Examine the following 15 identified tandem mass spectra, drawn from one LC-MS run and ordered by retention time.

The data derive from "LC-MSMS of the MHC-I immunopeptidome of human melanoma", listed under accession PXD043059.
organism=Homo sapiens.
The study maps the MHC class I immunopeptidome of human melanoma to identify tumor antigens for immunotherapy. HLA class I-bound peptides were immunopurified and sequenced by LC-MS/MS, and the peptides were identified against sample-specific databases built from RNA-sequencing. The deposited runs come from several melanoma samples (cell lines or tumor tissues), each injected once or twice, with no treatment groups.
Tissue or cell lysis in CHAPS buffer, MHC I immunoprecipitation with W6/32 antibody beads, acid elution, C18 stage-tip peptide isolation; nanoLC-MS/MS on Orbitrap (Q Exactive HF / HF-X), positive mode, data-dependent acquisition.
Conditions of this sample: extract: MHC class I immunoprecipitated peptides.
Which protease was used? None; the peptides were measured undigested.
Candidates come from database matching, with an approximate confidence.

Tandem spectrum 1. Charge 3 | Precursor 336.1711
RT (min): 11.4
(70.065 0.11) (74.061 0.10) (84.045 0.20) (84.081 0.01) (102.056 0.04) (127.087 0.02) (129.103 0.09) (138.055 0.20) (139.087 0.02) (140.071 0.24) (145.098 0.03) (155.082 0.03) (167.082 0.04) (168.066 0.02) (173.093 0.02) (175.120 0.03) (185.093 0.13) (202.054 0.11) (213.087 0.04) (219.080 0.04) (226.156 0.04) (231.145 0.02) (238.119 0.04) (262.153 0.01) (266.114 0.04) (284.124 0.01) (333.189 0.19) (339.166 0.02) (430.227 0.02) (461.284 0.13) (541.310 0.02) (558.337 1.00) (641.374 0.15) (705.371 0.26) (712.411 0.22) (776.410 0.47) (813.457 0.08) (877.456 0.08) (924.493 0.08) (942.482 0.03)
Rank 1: ETAM[Oxidation]PKGTR [99%]
Calculated mass: 1005.4913 Da; Precursor mass error: +0.1 ppm; Backbone bonds with an ion: 7 of 8; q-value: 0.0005; Source protein: Limb region 1 protein homolog (LMBR1, Q8WVP7); Residues: 323-331; Precursor neutral mass: 1005.491 Da
Peaks accounted for:
y1	175.120
y3	333.189
y4	461.284
y4^2	231.145
y5	558.337
y6	705.371
y7	776.410
y8	877.456
y5-NH3	541.310
y6-CH4SO	641.374
y7-CH4SO	712.411
y8-CH4SO	813.457
y8-H2O^2	430.227
b2-H2O	213.087
b3-H2O	284.124
a1	102.056
int. TA-CO	145.098
int. TA-H2O	155.082
int. TA	173.093
int. AM[Oxidation]	219.080
int. PK	226.156
immonium P	70.065
immonium T	74.061
immonium E-H2O	84.045
immonium K-NH3	84.081

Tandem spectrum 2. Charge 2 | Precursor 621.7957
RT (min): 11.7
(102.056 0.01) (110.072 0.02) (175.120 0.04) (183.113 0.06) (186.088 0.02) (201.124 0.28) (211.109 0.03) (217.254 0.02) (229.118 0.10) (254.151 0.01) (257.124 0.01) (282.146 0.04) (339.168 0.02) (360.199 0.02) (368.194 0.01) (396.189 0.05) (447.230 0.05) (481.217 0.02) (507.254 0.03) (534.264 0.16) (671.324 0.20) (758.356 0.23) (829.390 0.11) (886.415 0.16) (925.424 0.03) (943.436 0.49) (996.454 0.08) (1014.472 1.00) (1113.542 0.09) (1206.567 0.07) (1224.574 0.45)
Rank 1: EVAGGASHSSGQR [99%]
Calculated mass: 1241.5749 Da; Precursor mass error: +1.6 ppm; Backbone bonds with an ion: 11 of 12; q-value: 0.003; Source protein: Synemin (SYNM, O15061); Residues: 1081-1093; Precursor neutral mass: 1241.577 Da
Peaks accounted for:
y1	175.120
y3	360.199
y4	447.230
y5	534.264
y6	671.324
y7	758.356
y8	829.390
y9	886.415
y10	943.436
y11	1014.472
y12	1113.542
b2	229.118
y10-H2O	925.424
y11-H2O	996.454
b2-H2O	211.109
b3-H2O	282.146
b4-H2O	339.168
b5-H2O	396.189
a1	102.056
a2	201.124
int. GQ	186.088
int. AGGA	257.124
immonium H	110.072

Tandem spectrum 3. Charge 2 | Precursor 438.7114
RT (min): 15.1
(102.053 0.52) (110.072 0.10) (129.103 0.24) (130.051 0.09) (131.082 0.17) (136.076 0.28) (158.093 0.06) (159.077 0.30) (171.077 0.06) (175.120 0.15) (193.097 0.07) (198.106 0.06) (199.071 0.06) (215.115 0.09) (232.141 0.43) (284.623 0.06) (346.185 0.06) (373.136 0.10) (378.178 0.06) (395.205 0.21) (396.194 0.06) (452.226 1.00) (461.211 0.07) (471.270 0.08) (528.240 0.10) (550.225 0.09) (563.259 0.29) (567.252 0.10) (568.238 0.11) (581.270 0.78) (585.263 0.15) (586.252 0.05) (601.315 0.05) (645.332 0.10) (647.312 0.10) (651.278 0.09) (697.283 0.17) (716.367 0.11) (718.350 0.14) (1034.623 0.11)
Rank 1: SAASVDGNR [99%]
Calculated mass: 875.4097 Da; Precursor mass error: -1.7 ppm; Backbone bonds with an ion: 5 of 8; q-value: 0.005; Source protein: Protein NDRG2 (NDRG2, Q9UN36); Residues: 335-343; Precursor neutral mass: 875.408 Da
Peaks accounted for:
y1	175.120
y3	346.185
y4	461.211
y6	647.312
y7	718.350
b2	159.077
y1-NH3	158.093
a2	131.082

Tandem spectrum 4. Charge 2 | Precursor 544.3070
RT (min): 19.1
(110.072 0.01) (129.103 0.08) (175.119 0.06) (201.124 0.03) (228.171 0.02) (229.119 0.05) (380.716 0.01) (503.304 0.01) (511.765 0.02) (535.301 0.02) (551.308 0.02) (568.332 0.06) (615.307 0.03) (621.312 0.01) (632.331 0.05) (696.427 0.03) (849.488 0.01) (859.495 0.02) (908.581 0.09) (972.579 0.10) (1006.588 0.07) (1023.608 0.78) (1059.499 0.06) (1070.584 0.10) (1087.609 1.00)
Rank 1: DIVKPGM[Oxidation]RR [90%]
Calculated mass: 1086.5968 Da; Precursor mass error: +2.4 ppm; Backbone bonds with an ion: 5 of 8; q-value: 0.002; Source protein: DnaJ homolog subfamily B member 4 (DNAJB4, Q9UDY4); Residues: 283-291; Precursor neutral mass: 1086.599 Da
Peaks accounted for:
y1	175.119
y5	632.331
y6^2	380.716
y7	859.495
y8	972.579
b2	229.119
y5-CH4SO	568.332
y5-NH3	615.307
y6-CH4SO	696.427
y8-CH4SO	908.581
a2	201.124
p-H2O^2	535.301
p	1087.609

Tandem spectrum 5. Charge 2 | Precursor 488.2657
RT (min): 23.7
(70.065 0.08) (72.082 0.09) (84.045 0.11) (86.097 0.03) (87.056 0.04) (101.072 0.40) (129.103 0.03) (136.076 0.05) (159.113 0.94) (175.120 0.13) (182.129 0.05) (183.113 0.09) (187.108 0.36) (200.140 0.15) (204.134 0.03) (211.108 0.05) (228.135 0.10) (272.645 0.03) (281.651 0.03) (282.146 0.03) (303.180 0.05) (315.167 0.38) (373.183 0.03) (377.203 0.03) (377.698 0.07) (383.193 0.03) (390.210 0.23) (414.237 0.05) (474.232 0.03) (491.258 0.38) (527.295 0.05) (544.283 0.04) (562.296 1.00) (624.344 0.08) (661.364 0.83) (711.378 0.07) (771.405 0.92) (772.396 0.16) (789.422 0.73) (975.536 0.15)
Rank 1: SVQVATSQR [99%]
Calculated mass: 974.5145 Da; Precursor mass error: +2.4 ppm; Backbone bonds with an ion: 7 of 8; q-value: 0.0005; Source protein: Folliculin-interacting protein 2 (FNIP2, Q9P278); Residues: 1005-1013; Precursor neutral mass: 974.517 Da
Peaks accounted for:
y1	175.120
y2	303.180
y3	390.210
y4	491.258
y5	562.296
y5^2	281.651
y6	661.364
y7	789.422
b2	187.108
b3	315.167
b4	414.237
y3-NH3	373.183
y4-NH3	474.232
y5-H2O	544.283
y5-H2O^2	272.645
y7-H2O	771.405
y7-NH3	772.396
a2	159.113
int. VQ-CO	200.140
int. VQ	228.135
immonium V	72.082
immonium Q-NH3	84.045
immonium Q	101.072

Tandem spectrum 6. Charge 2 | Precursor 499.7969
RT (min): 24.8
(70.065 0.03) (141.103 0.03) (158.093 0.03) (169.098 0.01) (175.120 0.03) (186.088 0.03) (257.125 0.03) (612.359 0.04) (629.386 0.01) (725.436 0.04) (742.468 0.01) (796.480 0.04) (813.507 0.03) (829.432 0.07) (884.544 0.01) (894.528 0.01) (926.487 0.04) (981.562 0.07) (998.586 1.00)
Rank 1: NAALAQRVR [99%]
Calculated mass: 997.5781 Da; Precursor mass error: +1.1 ppm; Backbone bonds with an ion: 5 of 8; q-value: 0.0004; Source protein: Transcription initiation factor IIA subunit 2 (GTF2A2, P52657); Residues: 45-53; Precursor neutral mass: 997.579 Da
Peaks accounted for:
y1	175.120
y5	629.386
y6	742.468
y7	813.507
y8	884.544
b2	186.088
b3	257.125
y5-NH3	612.359
y7-NH3	796.480
a2	158.093
p	998.586

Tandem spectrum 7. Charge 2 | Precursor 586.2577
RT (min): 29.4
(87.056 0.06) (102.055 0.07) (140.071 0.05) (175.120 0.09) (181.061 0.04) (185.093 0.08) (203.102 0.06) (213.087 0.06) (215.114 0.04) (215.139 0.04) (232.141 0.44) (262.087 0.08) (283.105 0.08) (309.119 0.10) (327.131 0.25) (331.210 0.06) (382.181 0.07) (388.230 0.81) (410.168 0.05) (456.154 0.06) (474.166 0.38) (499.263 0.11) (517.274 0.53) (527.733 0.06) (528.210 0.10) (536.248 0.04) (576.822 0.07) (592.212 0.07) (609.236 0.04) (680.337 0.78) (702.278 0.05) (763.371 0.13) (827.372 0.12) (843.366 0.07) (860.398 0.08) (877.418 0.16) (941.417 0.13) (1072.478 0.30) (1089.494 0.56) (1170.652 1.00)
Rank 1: ETNM[Oxidation]YEGVGR [99%]
Calculated mass: 1170.4975 Da; Precursor mass error: +2.8 ppm; Backbone bonds with an ion: 8 of 9; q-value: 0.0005; Source protein: Prefoldin subunit 1 (PFDN1, O60925); Residues: 57-66; Precursor neutral mass: 1170.501 Da
Peaks accounted for:
y1	175.120
y2	232.141
y3	331.210
y4	388.230
y5	517.274
y6	680.337
y7	827.372
y8	941.417
y2-NH3	215.114
y5-H2O	499.263
y7-CH4SO	763.371
y8-CH4SO	877.418
b2-H2O	213.087
b3-H2O	327.131
b4-H2O	474.166
a1	102.055
a2	203.102
int. NM[Oxidation]	262.087
immonium N	87.056

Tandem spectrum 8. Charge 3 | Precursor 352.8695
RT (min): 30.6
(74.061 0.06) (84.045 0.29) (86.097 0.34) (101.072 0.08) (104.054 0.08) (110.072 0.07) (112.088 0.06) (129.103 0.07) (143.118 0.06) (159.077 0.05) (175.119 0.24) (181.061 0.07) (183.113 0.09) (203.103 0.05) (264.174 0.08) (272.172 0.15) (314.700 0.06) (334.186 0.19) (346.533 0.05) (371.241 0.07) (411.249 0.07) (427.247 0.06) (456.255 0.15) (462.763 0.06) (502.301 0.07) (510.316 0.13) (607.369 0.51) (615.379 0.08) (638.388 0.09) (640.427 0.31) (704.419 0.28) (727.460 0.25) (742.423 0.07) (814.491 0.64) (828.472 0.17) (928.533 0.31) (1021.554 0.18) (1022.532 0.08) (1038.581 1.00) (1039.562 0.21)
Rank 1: QNSSIRVPR [99%]
Calculated mass: 1055.5836 Da; Precursor mass error: +2.9 ppm; Backbone bonds with an ion: 8 of 8; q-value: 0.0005; Precursor neutral mass: 1055.587 Da
Peaks accounted for:
y1	175.119
y2	272.172
y3	371.241
y4^2	264.174
y5	640.427
y6	727.460
y7	814.491
y8	928.533
y4-NH3	510.316
y8-NH3^2	456.255
a1	101.072
immonium Q-NH3	84.045
immonium L/I	86.097
immonium R-NH3	112.088

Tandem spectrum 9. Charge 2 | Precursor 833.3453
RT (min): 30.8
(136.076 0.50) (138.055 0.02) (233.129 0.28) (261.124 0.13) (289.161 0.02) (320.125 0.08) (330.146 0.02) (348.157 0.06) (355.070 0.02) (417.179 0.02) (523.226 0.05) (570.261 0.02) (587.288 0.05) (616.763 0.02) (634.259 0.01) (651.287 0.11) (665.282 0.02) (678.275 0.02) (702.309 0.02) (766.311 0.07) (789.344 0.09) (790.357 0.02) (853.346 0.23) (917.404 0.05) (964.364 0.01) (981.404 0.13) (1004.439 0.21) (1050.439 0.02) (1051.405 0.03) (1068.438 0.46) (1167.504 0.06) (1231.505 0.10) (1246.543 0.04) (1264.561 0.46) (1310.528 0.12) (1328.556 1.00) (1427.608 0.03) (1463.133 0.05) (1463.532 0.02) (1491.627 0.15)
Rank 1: SSYPYSQSDQSM[Oxidation]NR [99%]
Calculated mass: 1664.6737 Da; Precursor mass error: +1.4 ppm; Backbone bonds with an ion: 10 of 13; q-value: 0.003; Source protein: BAG family molecular chaperone regulator 4 (BAG4, O95429); Residues: 298-311; Precursor neutral mass: 1664.676 Da
Peaks accounted for:
y2	289.161
y4	523.226
y5	651.287
y6	766.311
y7	853.346
y8	981.404
y9	1068.438
y10	1231.505
y11	1328.556
y12	1491.627
y5-CH4SO	587.288
y5-NH3	634.259
y7-CH4SO	789.344
y8-CH4SO	917.404
y8-NH3	964.364
y9-CH4SO	1004.439
y9-H2O	1050.439
y9-NH3	1051.405
y10-CH4SO	1167.504
y11-CH4SO	1264.561
y11-H2O	1310.528
y12-CH4SO	1427.608
b3-H2O	320.125
b4-H2O	417.179
int. YP-CO	233.129
int. YP	261.124
int. SYP-H2O	330.146
int. SYP	348.157
int. PYSQSD	678.275
immonium Y	136.076

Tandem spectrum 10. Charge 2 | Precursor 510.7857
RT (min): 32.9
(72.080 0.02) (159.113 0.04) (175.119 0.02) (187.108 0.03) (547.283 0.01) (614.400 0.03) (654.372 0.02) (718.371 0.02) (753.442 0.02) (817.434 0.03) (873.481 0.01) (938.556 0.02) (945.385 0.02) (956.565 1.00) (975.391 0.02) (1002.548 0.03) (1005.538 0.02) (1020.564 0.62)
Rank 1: SVVSRIM[Oxidation]GR [90%]
Calculated mass: 1019.5546 Da; Precursor mass error: +2.2 ppm; Backbone bonds with an ion: 2 of 8; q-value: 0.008; Source protein: Ankyrin repeat and KH domain-containing protein 1 (ANKHD1, Q8IWZ3); Residues: 1705-1713; Precursor neutral mass: 1019.557 Da
Peaks accounted for:
y1	175.119
b2	187.108
y6-NH3	718.371
y7-NH3	817.434
a2	159.113
p	1020.564
immonium V	72.080

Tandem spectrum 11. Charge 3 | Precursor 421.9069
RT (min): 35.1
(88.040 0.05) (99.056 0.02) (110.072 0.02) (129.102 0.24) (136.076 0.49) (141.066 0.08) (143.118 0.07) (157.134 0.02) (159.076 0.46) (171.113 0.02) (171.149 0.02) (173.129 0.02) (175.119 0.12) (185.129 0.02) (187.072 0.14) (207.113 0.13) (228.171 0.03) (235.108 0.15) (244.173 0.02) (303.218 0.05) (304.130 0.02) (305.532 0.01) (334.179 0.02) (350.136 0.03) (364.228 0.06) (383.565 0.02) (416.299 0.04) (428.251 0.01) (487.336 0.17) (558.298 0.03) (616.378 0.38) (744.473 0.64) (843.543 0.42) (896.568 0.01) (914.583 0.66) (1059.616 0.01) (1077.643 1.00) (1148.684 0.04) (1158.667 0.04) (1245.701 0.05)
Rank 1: DAYAVKEAIKR [99%]
Calculated mass: 1262.6983 Da; Precursor mass error: +0.5 ppm; Backbone bonds with an ion: 10 of 10; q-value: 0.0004; Source protein: Ubiquitin carboxyl-terminal hydrolase 24 (USP24, Q9UPU5); Residues: 582-592; Precursor neutral mass: 1262.699 Da
Peaks accounted for:
y1	175.119
y2	303.218
y3	416.299
y4	487.336
y4^2	244.173
y5	616.378
y6	744.473
y7	843.543
y8	914.583
y8^3	305.532
y9	1077.643
y10	1148.684
y10^3	383.565
b2	187.072
b3	350.136
y6-NH3^2	364.228
y8-H2O	896.568
a1	88.040
a2	159.076
int. AV-CO	143.118
int. AI-CO	157.134
int. AV	171.113
int. AI	185.129
int. AY-CO	207.113
int. VK	228.171
int. AY	235.108
int. YAV	334.179
int. AVKE	428.251
immonium Y	136.076

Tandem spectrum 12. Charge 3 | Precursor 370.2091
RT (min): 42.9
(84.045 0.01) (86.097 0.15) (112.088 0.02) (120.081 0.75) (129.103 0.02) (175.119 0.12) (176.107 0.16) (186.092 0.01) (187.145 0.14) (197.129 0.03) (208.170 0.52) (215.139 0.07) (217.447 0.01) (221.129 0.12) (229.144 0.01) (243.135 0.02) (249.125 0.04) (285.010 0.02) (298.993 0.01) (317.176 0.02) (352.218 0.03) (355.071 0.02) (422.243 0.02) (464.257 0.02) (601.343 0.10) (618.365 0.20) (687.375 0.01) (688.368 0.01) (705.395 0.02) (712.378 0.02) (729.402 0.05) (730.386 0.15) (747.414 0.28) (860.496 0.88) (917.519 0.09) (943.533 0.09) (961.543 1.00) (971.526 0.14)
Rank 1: FTIESTRVR [99%]
Calculated mass: 1107.6037 Da; Precursor mass error: +1.6 ppm; Backbone bonds with an ion: 5 of 8; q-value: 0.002; Source protein: Cytoplasmic dynein 1 heavy chain 1 (DYNC1H1, Q14204); Residues: 718-726; Precursor neutral mass: 1107.605 Da
Peaks accounted for:
y1	175.119
y5	618.365
y6	747.414
y7	860.496
y8	961.543
b2	249.125
y5-NH3	601.343
y6-H2O	729.402
y6-NH3	730.386
y7-NH3^2	422.243
y8-H2O	943.533
a2	221.129
int. TI-CO	187.145
int. TI-H2O	197.129
int. TI	215.139
int. IE	243.135
immonium E-H2O	84.045
immonium L/I	86.097
immonium R-NH3	112.088
immonium F	120.081

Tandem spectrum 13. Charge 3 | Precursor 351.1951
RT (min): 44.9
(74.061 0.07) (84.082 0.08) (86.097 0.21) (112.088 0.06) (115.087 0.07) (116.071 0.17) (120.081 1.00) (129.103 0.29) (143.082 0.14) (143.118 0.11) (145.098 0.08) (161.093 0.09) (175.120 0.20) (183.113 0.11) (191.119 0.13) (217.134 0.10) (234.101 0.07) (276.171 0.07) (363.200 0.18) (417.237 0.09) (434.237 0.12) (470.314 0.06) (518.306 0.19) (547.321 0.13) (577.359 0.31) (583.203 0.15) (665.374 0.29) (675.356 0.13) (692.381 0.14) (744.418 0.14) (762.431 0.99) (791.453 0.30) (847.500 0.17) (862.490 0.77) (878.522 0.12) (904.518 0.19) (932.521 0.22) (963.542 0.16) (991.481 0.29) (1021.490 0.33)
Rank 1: FAAPFTNKR [99%]
Calculated mass: 1050.5611 Da; Precursor mass error: +2.3 ppm; Backbone bonds with an ion: 5 of 8; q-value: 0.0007; Source protein: Coenzyme Q-binding protein COQ10 homolog A, mitochondrial (COQ10A, Q96MF6); Residues: 76-84; Precursor neutral mass: 1050.563 Da
Peaks accounted for:
y1	175.120
y4	518.306
y5	665.374
y6	762.431
y7^2	417.237
y6-H2O	744.418
a2	191.119
immonium T	74.061
immonium K-NH3	84.082
immonium R-NH3	112.088
immonium F	120.081

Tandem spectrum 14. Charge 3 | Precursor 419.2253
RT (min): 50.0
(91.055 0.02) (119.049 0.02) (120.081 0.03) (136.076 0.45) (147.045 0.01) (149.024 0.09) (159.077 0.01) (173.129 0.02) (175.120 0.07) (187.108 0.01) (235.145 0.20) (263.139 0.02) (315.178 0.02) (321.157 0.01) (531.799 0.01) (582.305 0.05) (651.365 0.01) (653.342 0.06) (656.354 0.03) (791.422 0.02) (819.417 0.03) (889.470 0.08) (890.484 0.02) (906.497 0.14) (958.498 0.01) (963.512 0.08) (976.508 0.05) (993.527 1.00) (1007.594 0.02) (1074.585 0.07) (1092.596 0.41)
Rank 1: YVSPRAPFYR [99%]
Calculated mass: 1254.6509 Da; Precursor mass error: +2.5 ppm; Backbone bonds with an ion: 6 of 9; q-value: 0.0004; Source protein: RCC1 domain-containing protein 1 (RCCD1, A6NED2); Residues: 143-152; Precursor neutral mass: 1254.654 Da
Peaks accounted for:
y1	175.120
y4	582.305
y5	653.342
y7	906.497
y8	993.527
y9	1092.596
b2	263.139
y2-NH3	321.157
y7-NH3	889.470
y8-NH3	976.508
y9-H2O	1074.585
b6-H2O	656.354
a2	235.145
int. VS	187.108
immonium F	120.081
immonium Y	136.076

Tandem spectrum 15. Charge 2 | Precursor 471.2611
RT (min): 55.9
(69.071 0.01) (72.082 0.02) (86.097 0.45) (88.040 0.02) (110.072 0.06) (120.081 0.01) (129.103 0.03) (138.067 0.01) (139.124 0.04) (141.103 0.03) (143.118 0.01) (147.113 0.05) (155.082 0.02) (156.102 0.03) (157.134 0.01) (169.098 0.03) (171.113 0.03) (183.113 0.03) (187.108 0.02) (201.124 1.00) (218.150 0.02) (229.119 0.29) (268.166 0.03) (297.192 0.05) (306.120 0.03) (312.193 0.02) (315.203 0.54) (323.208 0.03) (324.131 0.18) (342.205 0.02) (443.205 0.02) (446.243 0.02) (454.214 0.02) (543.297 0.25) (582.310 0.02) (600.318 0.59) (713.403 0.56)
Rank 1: DIIGPMPAK [99%]
Calculated mass: 940.5052 Da; Precursor mass error: +2.6 ppm; Backbone bonds with an ion: 7 of 8; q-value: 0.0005; Source protein: GPALPP motifs-containing protein 1 (GPALPP1, Q8IXQ4); Residues: 145-153; Precursor neutral mass: 940.508 Da
Peaks accounted for:
y1	147.113
y2	218.150
y3	315.203
y4	446.243
y5	543.297
y6	600.318
y7	713.403
b2	229.119
b3	342.205
y1-H2O	129.103
y3-H2O	297.192
a1	88.040
a2	201.124
int. PA-CO	141.103
int. IG-CO	143.118
int. GP	155.082
int. PA	169.098
int. IG	171.113
int. IGP	268.166
immonium L/I	86.097